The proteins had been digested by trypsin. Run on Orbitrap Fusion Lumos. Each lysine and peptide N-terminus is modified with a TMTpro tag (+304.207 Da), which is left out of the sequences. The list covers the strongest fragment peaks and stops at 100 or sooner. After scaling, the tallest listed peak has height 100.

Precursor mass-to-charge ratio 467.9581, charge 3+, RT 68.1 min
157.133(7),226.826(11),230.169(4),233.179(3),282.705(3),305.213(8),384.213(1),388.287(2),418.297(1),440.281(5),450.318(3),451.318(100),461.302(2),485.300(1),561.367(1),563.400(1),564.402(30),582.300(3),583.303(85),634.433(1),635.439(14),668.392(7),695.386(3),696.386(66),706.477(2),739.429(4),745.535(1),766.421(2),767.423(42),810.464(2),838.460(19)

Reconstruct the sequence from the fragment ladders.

The precursor at m/z 467.9581 with charge 3+ has a neutral mass of 1400.852 Da.

y-ion ladder, read starting at the C-terminus, from H2O plus a proton (19.018):
y1 451.318: +432.300 = K(+304.21)
y2 564.402: +113.084 = L/I
y3 635.439: +71.037 = A
y4 706.477: +71.038 = A
Step from the final y ion to the whole peptide (MH+): 695.38 = a stretch of undetermined residues

b series (read from the N-terminus; start 1.007, a proton):
b2 583.303: +582.296 = maybe D + Y, or M + M(+15.99), after taking off the terminal +304.21; order not shown
b3 696.386: +113.083 = L/I
b4 767.423: +71.037 = A
b5 838.460: +71.037 = A
Remainder from the last b ion to MH+ minus water: 545.39 = maybe K(+304.21) + L/I; order not shown

What the steps support is [582.296]LAALK; they leave the rest open. Leu and Ile weigh the same, so both are written L.

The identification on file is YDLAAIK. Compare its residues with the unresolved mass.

The gap of 582.296 is [+304.2071]-YD, calculated 582.297.
Its calculated mass is 1400.852 Da, and the precursor gives 1400.852.

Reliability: 0.99
What each peak is:
- 451.318: y1
- 564.402: y2
- 282.705: y2²⁺
- 635.439: y3
- 706.477: y4
- 583.303: b2
- 696.386: b3
- 767.423: b4
- 838.460: b5
- 440.281: a1
- 668.392: a3
- 739.429: a4
- 810.464: a5
- 305.213: cleaved tag